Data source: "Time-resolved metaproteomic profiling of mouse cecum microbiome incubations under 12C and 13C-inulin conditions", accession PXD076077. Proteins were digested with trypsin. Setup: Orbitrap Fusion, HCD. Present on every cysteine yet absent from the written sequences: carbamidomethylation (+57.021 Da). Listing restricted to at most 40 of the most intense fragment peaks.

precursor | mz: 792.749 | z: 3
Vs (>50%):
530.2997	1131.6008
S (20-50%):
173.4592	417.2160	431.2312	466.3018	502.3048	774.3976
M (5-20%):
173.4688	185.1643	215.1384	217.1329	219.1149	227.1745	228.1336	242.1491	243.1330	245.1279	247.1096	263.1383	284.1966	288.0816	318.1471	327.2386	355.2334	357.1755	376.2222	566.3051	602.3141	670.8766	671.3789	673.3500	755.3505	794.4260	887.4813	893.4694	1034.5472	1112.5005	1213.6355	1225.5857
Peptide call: ELSSATTTNINLPFITATAEGPK (very likely, 90%)
Matched intensity: 38%; Bonds covered: 7 of 22; Observed mass: 2375.225 Da
Fragment annotation: 215.1384 is a2; 243.1330 is b2; 530.2997 is int PFITA; 566.3051 is y11++; 602.3141 is y6; 673.3500 is y7; 774.3976 is y8; 887.4813 is y9; 1034.5472 is y10; 1131.6008 is y11